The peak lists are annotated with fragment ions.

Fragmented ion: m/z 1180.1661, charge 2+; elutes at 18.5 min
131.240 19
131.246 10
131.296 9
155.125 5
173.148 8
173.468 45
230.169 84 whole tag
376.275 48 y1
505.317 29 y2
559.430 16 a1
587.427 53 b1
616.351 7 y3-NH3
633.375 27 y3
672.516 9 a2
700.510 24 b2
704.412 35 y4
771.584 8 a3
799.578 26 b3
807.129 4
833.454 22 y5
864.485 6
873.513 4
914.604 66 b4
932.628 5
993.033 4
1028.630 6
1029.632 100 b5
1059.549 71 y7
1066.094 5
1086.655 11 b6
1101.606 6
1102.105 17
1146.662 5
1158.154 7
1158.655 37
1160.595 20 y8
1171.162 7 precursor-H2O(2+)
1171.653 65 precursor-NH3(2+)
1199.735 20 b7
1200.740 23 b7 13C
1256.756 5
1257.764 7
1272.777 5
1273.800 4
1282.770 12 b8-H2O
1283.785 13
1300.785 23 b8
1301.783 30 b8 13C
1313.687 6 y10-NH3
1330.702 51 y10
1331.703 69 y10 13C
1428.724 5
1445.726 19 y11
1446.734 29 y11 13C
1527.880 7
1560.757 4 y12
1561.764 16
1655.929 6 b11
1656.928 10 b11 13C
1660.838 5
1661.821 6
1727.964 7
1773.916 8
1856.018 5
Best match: (tmt)-K(tmt)LVDDGLTPEEAQEK(tmt), firm
Calculated monoisotopic mass: 2358.3251 Da
Precursor error: -3.2 ppm
Share of listed intensity explained: 78%
Backbone bonds with an ion: 13 of 14
Protein: Putative fatty acid binding protein (CTHT_0038410, G0S8K5)
Residues: 64-78
Precursor neutral mass: 2358.318 Da

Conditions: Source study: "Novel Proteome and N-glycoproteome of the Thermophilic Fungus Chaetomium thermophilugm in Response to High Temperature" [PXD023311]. Origin (species): Thermochaetoides thermophila. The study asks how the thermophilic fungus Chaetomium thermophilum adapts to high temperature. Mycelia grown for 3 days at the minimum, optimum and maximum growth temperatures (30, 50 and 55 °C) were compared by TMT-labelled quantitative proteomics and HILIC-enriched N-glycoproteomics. Sample details: strain: CGMCC 3.17990; material: mycelium; medium: CCM medium; time: 3 days growth; temperature: 30, 50 and 55 °C mixed in one TMT set; fraction: 6. The peptides come from proteins digested with trypsin. Run on Q Exactive Plus, fragmented with HCD.